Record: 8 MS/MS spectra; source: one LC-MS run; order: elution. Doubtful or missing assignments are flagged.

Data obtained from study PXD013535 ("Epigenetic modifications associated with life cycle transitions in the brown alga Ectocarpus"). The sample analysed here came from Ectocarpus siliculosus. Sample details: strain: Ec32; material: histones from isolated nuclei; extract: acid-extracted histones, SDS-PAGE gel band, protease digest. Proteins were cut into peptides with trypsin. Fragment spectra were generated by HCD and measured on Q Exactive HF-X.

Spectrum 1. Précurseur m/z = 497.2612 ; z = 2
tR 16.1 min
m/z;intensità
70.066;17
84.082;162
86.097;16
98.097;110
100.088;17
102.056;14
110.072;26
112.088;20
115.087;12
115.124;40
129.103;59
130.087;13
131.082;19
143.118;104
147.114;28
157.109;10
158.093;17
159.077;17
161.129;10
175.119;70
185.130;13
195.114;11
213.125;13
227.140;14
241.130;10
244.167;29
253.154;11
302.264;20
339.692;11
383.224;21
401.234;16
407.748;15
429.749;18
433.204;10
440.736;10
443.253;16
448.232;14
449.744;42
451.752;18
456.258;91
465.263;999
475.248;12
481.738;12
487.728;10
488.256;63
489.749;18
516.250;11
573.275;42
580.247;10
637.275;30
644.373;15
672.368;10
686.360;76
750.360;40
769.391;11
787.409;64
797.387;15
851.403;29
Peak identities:
* 175.119 = y1
* 580.247 = y5
* 637.275 = y6
* 750.360 = y7
* 851.403 = y8
* 244.167 = b2
* 672.368 = b7
* 157.109 = y1-H2O
* 158.093 = y1-NH3
* 573.275 = y6-CH4SO
* 686.360 = y7-CH4SO
* 787.409 = y8-CH4SO
* 227.140 = b2-NH3
* 115.124 = a1
* 644.373 = a7
* 465.263 = precursor-CH4SO^2
* 488.256 = precursor-H2O^2
* 86.097 = imm L/I
* 112.088 = imm R-NH3
Peptide candidates:
#1 K(me)TLGSGNM(ox)R, 40%

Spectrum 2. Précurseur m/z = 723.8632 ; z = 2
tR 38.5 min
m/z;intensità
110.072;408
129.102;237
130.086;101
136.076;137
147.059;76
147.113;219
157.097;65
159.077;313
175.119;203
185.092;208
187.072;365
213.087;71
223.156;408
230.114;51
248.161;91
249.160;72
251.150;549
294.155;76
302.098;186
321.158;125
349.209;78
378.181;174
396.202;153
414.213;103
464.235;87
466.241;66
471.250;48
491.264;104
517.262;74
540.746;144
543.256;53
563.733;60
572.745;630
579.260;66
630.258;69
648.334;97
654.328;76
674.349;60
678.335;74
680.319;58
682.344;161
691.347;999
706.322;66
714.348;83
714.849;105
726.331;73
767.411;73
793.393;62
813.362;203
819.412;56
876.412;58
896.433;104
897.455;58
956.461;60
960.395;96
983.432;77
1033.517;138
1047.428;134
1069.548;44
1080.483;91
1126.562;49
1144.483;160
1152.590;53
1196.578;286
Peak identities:
* 147.113 = y1
* 321.158 = y2
* 378.181 = y3
* 491.264 = y4
* 654.328 = y5
* 767.411 = y6
* 1033.517 = y8
* 517.262 = y8^2
* 1196.578 = y9
* 251.150 = b2
* 414.213 = b3
* 680.319 = b5
* 793.393 = b6
* 956.461 = b7
* 1069.548 = b8
* 1126.562 = b9
* 129.102 = y1-H2O
* 130.086 = y1-NH3
* 396.202 = b3-H2O
* 223.156 = a2
* 543.256 = int LYHE
* 110.072 = imm H
* 136.076 = imm Y
Peptide candidates:
#1 HLYHELYLGC(pam)K, 90%
Modifications: propionamide on C10
Intensity explained: 39%

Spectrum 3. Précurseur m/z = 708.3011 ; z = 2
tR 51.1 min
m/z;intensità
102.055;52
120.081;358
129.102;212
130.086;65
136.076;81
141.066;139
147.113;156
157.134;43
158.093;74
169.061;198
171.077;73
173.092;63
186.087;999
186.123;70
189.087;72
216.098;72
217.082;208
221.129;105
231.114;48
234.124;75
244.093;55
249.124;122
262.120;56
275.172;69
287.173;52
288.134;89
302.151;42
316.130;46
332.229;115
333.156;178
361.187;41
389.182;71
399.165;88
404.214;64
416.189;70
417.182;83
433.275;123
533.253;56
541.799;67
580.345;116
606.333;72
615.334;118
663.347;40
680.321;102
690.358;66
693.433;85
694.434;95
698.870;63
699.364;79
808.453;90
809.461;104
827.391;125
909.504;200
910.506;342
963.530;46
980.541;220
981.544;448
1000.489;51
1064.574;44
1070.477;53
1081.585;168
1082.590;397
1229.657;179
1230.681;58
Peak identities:
* 147.113 = y1
* 275.172 = y3
* 404.214 = y4
* 533.253 = y5
* 680.321 = y6
* 827.391 = y7
* 1070.477 = y9
* 217.082 = b2
* 129.102 = y1-H2O
* 130.086 = y1-NH3
* 189.087 = a2
* 102.055 = imm E
* 120.081 = imm F
Peptide candidates:
#1 TDEDQFFEQ(deam)GAK, 98%
Modifications: deamidation on Q9
Intensity explained: 20%

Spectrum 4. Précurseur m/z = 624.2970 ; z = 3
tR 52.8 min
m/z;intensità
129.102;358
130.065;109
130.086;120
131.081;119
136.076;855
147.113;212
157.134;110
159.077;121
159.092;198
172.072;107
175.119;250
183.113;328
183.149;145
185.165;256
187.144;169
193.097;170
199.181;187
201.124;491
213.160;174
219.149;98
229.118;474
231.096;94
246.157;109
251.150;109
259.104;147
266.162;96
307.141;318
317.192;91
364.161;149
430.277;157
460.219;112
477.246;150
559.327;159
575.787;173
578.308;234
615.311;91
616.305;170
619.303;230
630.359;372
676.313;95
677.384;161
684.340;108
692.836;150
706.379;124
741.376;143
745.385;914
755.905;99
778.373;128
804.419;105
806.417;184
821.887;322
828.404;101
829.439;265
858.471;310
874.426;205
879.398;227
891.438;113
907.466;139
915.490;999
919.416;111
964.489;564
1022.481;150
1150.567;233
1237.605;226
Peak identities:
* 147.113 = y1
* 578.308 = y4
* 806.417 = y6
* 907.466 = y7
* 964.489 = y8
* 1150.567 = y9
* 575.787 = y9^2
* 1237.605 = y10
* 619.303 = y10^2
* 692.836 = y11^2
* 778.373 = y13^2
* 821.887 = y14^2
* 879.398 = y15^2
* 229.118 = b2
* 129.102 = y1-H2O
* 130.086 = y1-NH3
* 201.124 = a2
* 259.104 = int SGN
* 159.092 = imm W
Peptide candidates:
#1 LDSGNFSWGTEVC(pam)TRK, 70%

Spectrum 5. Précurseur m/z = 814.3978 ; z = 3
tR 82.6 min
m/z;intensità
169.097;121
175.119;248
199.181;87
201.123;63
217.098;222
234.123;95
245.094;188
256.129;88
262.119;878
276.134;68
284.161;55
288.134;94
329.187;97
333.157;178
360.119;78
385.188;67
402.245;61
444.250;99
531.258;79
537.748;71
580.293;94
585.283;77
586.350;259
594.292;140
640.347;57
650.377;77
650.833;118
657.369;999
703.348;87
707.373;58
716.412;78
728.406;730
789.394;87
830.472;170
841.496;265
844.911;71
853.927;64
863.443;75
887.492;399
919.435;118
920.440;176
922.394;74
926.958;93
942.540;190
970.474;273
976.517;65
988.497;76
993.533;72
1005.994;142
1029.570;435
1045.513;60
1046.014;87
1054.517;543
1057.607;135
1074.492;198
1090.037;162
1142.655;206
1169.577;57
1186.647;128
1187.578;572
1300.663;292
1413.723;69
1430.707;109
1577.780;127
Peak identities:
* 175.119 = y1
* 586.350 = y4
* 830.472 = y6
* 887.492 = y7
* 444.250 = y7^2
* 1057.607 = y9
* 1186.647 = y10
* 1430.707 = y12
* 1577.780 = y13
* 789.394 = y13^2
* 926.958 = y15^2
* 970.474 = y16^2
* 1005.994 = y17^2
* 1054.517 = y18^2
* 703.348 = y18^3
* 1090.037 = y19^2
* 262.119 = b2
* 333.157 = b3
* 844.911 = y14-NH3^2
* 1045.513 = y18-H2O^2
* 1046.014 = y18-NH3^2
* 245.094 = b2-NH3
* 234.123 = a2
* 169.097 = int AP
* 256.129 = int PAS
* 276.134 = int FQ
* 531.258 = int PASFQ
Peptide candidates:
#1 FNAPASFQFEDEGIGPFPWKR selected as M+1, 99%
Modifications: none
Intensity explained: 44%

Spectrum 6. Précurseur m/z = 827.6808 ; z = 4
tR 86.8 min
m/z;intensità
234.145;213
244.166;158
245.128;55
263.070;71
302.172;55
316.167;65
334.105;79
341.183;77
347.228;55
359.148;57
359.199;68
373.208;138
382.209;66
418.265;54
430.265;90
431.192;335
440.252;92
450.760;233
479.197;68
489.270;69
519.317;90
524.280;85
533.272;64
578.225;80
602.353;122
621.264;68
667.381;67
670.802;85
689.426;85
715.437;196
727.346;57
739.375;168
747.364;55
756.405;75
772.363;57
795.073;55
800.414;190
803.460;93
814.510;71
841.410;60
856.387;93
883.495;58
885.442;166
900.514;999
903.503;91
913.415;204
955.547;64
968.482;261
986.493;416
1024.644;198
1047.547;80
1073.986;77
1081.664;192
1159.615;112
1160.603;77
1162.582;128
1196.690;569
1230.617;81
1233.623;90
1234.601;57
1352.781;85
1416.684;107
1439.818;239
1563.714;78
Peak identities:
* 244.166 = y2
* 373.208 = y3
* 955.547 = y9
* 479.197 = b8^2
* 621.264 = b11^2
* 670.802 = b12^2
* 727.346 = b13^2
* 841.410 = b15^2
Peptide candidates:
#1 GREQSHM(ox)DLGNVLLDKVTNDLEGLALVEPK selected as M+1, 80%
#2 GREQSH(ox)MDLGNVLLDKVTNDLEGLALVEPK selected as M+1, 5%
These differ only in where the modification sits.

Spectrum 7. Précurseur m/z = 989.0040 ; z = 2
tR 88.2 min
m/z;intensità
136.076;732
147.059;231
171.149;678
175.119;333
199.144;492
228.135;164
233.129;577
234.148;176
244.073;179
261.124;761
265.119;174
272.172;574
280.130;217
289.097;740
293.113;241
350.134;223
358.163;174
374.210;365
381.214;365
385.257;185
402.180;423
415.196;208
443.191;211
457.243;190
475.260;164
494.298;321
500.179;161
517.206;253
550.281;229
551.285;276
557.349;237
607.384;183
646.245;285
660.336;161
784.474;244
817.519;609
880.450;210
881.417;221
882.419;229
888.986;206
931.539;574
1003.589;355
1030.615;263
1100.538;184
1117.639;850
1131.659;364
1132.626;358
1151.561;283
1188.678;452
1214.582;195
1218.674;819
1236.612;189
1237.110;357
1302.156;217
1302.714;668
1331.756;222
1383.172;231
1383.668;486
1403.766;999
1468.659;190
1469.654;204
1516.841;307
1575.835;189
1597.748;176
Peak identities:
* 234.148 = y2
* 381.214 = y3
* 494.298 = y4
* 607.384 = y5
* 817.519 = y7
* 1003.589 = y9
* 1131.659 = y11
* 1218.674 = y12
* 1331.756 = y13
* 1575.835 = y15
* 289.097 = b2
* 402.180 = b3
* 517.206 = b4
* 646.245 = b5
* 500.179 = b4-NH3
* 147.059 = a1
* 358.163 = int LDE
Peptide candidates:
#1 C(pam)NLDEISGAGEPLLLFSK, 75%

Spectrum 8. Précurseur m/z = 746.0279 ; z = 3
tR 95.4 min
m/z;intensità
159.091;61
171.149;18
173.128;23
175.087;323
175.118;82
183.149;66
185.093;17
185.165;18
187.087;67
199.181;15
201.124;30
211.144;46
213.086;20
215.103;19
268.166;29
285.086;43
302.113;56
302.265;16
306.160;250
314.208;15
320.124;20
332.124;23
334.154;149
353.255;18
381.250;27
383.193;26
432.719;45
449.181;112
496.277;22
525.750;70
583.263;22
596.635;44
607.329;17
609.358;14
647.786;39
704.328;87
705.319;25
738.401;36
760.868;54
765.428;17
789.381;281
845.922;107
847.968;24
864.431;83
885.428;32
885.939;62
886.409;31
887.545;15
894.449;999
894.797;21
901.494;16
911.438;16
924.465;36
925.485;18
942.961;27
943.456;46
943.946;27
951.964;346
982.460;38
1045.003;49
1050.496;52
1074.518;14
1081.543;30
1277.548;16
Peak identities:
* 175.118 = y1
* 607.329 = y4
* 864.431 = y6
* 432.719 = y6^2
* 1050.496 = y8
* 525.750 = y8^2
* 583.263 = y9^2
* 647.786 = y10^2
* 704.328 = y11^2
* 760.868 = y12^2
* 789.381 = y13^2
* 845.922 = y14^2
* 894.449 = y15^2
* 596.635 = y15^3
* 951.964 = y16^2
* 1045.003 = y17^2
* 334.154 = b2
* 449.181 = b3
* 1277.548 = y10-NH3
* 885.939 = y15-NH3^2
* 942.961 = y16-H2O^2
* 943.456 = y16-NH3^2
* 306.160 = a2
* 183.149 = int PL-CO
* 185.093 = int DP-CO
* 211.144 = int PL
* 213.086 = int DP
* 268.166 = int PLG
* 302.113 = int WD
* 381.250 = int PLGL
* 383.193 = int DPLG
* 159.091 = imm W
Peptide candidates:
#1 FWDPLGLLEDADQERFER, 99%
Modifications: none
Intensity explained: 76%